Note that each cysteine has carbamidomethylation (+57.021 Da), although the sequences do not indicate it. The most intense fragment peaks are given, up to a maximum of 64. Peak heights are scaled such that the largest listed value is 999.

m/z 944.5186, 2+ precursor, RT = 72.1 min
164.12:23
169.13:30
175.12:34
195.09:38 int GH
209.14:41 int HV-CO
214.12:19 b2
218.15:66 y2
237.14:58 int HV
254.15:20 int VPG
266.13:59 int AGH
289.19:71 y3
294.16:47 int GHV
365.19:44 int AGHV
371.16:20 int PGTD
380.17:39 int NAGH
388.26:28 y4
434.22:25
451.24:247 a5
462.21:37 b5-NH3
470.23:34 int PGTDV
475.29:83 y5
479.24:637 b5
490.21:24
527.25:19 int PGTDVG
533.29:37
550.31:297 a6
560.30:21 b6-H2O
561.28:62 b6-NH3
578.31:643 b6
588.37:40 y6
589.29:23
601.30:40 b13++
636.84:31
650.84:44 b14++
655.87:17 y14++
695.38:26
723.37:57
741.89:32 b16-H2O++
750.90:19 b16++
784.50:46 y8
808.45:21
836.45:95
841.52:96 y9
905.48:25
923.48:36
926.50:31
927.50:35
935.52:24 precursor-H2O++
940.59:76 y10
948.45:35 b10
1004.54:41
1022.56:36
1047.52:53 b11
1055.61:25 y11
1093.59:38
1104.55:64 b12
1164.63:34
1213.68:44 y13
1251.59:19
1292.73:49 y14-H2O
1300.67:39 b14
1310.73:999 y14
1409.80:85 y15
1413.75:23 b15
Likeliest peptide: VNAGHVPGTDVGPVISVAAK (confidence 0.99)
Monoisotopic mass: 1887.0214 Da; Precursor error: +0.7 ppm; Intensity explained: 86%; Bond coverage: 14 of 19; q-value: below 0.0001

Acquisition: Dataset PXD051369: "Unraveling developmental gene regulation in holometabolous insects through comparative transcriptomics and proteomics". The sample material stems from Bombyx mori. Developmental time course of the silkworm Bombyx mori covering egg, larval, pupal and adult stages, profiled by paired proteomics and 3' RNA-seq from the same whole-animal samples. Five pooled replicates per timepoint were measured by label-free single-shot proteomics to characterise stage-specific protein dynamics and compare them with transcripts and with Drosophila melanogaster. Sample details: material: whole animal; time: pupa, day 3 post-pupation; stage: pupa. enzyme=trypsin. MS instrument: Orbitrap Exploris 480 | fragmentation: HCD.